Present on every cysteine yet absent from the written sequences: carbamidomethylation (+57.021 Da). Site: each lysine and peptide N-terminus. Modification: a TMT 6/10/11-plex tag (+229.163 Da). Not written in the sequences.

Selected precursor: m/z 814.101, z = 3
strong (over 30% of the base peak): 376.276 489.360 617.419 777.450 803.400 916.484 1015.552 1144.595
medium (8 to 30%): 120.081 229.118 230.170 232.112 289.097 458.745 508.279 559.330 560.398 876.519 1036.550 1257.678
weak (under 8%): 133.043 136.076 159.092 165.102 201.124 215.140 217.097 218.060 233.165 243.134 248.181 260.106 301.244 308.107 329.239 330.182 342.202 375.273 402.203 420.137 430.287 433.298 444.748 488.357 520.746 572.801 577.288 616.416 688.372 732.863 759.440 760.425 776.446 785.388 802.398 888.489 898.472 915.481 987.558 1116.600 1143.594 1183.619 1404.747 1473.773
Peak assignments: 376.276 [y1 +K] | 489.360 [y2 +L] | 560.398 [y3 +A] | 617.419 [y4 +G] | 777.450 [y5 +C] | 876.519 [y6 +V] | 1036.550 [y7 +C] | 1183.619 [y8 +F] | 329.239 [b1 +V] | 430.287 [b2 +T] | 559.330 [b3 +E] | 688.372 [b4 +E] | 803.400 [b5 +D] | 916.484 [b6 +I] | 1015.552 [b7 +V] | 1144.595 [b8 +E] | 1257.678 [b9 +L] | 1404.747 [b10 +F] | 760.425 [y5-NH3] | 785.388 [b5-H2O] | 898.472 [b6-H2O] | 301.244 [a1] | 888.489 [a6] | 987.558 [a7] | 1116.600 [a8] | 201.124 [DI-CO internal] | 215.140 [EL-CO internal] | 218.060 [CG internal] | 229.118 [DI internal] | 232.112 [CV-CO internal] | 243.134 [EL internal] | 260.106 [CV internal] | 289.097 [CGA internal] | 308.107 [FC internal] | 342.202 [IVE internal] | 420.137 [CVC internal] | 120.081 [Imm-F] | 133.043 [Imm-C(cam)] | 230.170 [whole tag]
Top candidate: VTEEDIVELFCVCGALK
Conf.: 99%
PTMs: only the fixed ones
Molecular formula: C102[13C]8H180N22[15N]2O33S2
Calculated mass: 2439.2795 Da
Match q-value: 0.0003
From protein: Polymerase delta-interacting protein 3 (POLDIP3, Q9BY77)
Position in protein: 291-307
Species: Homo sapiens
Precursor neutral mass: 2439.281 Da
Residues the ladder does not order: none

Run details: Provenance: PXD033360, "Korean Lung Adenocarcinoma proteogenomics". The analysed material came from Homo sapiens. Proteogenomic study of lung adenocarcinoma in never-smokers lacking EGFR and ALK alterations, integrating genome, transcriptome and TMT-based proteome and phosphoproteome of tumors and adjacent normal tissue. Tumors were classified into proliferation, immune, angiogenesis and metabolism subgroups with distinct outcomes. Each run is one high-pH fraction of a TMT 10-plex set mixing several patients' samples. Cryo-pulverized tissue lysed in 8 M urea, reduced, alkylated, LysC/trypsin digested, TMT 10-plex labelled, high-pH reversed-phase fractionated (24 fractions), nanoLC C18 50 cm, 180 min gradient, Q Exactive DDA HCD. Sample details: material: lung tissue; clinical group: never-smoker lung adenocarcinoma without EGFR or ALK alteration; extract: tryptic peptides, high-pH reversed-phase fraction, global proteome; fraction: 22. The peptides result from digestion with trypsin. Spectra were acquired by HCD fragmentation; the instrument was Q Exactive.